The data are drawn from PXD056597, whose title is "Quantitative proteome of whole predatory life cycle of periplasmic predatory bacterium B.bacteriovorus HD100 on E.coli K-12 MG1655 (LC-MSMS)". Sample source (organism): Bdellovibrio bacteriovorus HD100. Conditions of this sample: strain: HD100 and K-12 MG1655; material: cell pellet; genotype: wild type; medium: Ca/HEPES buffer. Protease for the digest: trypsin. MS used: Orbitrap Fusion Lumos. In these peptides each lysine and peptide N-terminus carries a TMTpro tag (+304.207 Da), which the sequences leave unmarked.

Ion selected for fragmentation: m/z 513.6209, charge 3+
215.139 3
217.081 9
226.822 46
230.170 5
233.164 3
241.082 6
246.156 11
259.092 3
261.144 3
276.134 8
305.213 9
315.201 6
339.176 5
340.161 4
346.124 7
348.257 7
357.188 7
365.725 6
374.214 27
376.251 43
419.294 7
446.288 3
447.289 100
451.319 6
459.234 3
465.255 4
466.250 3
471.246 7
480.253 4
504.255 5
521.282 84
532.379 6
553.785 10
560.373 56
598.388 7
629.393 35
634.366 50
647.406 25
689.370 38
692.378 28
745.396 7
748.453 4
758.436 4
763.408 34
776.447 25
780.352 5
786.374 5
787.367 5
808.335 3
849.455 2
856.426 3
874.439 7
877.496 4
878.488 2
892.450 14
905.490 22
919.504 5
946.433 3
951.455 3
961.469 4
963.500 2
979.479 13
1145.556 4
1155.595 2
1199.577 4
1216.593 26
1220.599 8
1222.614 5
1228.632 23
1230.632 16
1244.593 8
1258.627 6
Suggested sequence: AALSEELFQAR, probability 99%
Modified residues: only the fixed ones; Elemental formula: C62[13C]7H112N16[15N]2O21; Mass error: -1.1 ppm; Share of listed intensity explained: 66%; Backbone bonds with an ion: 9 of 10; Protein match: Large ribosomal subunit protein uL29 (rpmC, Q6MJ22); Position in protein: 19-29
Ions assigned: 217.081: int SE, 241.082: int EE-H2O, 246.156: y2, 259.092: int EE, 261.144: y4^2+, 276.134: int FQ, 305.213: cleaved tag, 346.124: int SEE, 348.257: a1, 357.188: y3-NH3, 374.214: y3, 376.251: b1, 419.294: a2, 447.289: b2, 504.255: y4-NH3, 521.282: y4, 532.379: a3, 560.373: b3, 629.393: b4-H2O, 634.366: y5, 647.406: b4, 745.396: y6-H2O, 748.453: a5, 758.436: b5-H2O, 763.408: y6, 776.447: b5, 874.439: y7-H2O, 877.496: a6, 892.450: y7, 905.490: b6, 961.469: y8-H2O, 979.479: y8